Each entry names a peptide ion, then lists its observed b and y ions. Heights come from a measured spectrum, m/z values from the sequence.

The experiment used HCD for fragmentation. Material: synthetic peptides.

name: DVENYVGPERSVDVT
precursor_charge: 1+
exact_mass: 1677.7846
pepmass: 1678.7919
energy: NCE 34
peakList:
  215.103: 57  # b2
  344.145: 43  # b3
  458.188: 109  # b4
  621.251: 207  # b5
  676.362: 441  # y6
  720.320: 45  # b6
  902.458: 99  # y8
  959.479: 131  # y9
  1058.548: 72  # y10
  1159.538: 125  # b10
  1221.611: 78  # y11
  1246.570: 49  # b11
  1335.654: 294  # y12
  1345.638: 138  # b12
  1460.665: 1000  # b13
  1559.734: 60  # b14
  1563.765: 179  # y14

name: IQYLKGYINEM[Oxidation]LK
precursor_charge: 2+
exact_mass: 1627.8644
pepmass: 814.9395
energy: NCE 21
peakList:
  147.113: 67  # y1
  242.150: 387  # b2
  405.213: 393  # b3
  407.232: 88  # y3
  518.297: 423  # b4
  646.392: 161  # b5
  650.318: 146  # y5
  685.345: 127  # b11²⁺
  694.368: 597  # y11²⁺
  703.414: 95  # b6
  741.887: 81  # b12²⁺
  758.397: 236  # y12²⁺
  763.402: 126  # y6
  926.465: 124  # y7
  979.561: 81  # b8
  983.487: 1000  # y8
  1111.582: 282  # y9
  1222.647: 94  # b10
  1224.666: 216  # y10
  1369.682: 94  # b11
  1387.729: 380  # y11
  1482.766: 104  # b12

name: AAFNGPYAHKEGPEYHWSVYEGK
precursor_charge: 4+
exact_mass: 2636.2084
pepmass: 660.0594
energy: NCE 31
peakList:
  143.081: 273  # b2
  147.113: 365  # y1
  204.134: 647  # y2
  290.150: 157  # b3
  333.177: 103  # y3
  503.243: 158  # y8²⁺
  584.775: 168  # y9²⁺
  682.341: 330  # y6
  697.822: 115  # y11²⁺
  726.333: 555  # y12²⁺
  726.341: 555  # y18³⁺
  745.348: 1000  # y19³⁺
  783.363: 762  # y20³⁺
  790.854: 117  # y13²⁺
  832.385: 506  # y21³⁺
  854.902: 128  # y14²⁺
  856.064: 159  # y22³⁺
  868.420: 522  # y7
  923.431: 354  # y15²⁺
  958.950: 115  # y16²⁺

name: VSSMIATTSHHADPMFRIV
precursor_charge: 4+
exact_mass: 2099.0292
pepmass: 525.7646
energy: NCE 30
peakList:
  118.086: 51  # y1
  187.108: 186  # b2
  381.720: 157  # y6²⁺
  518.264: 57  # b5
  534.340: 269  # y4
  543.282: 59  # y9²⁺
  611.811: 106  # y10²⁺
  655.327: 185  # y11²⁺
  665.380: 47  # y5
  667.661: 72  # y18³⁺
  669.809: 99  # b13²⁺
  705.851: 210  # y12²⁺
  756.375: 502  # y13²⁺
  762.433: 1000  # y6
  791.893: 887  # y14²⁺
  848.435: 426  # y15²⁺
  877.460: 83  # y7
  913.956: 91  # y16²⁺
  935.440: 50  # b17²⁺
  948.497: 146  # y8
  1085.556: 157  # y9

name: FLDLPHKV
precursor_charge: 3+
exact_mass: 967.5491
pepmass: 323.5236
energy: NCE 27
peakList:
  118.086: 27  # y1
  192.124: 11  # y3²⁺
  240.650: 228  # y4²⁺
  246.181: 402  # y2
  261.160: 47  # b2
  297.192: 100  # y5²⁺
  354.706: 51  # y6²⁺
  376.187: 89  # b3
  383.240: 459  # y3
  411.248: 86  # y7²⁺
  480.293: 1000  # y4
  593.377: 183  # y5
  708.404: 307  # y6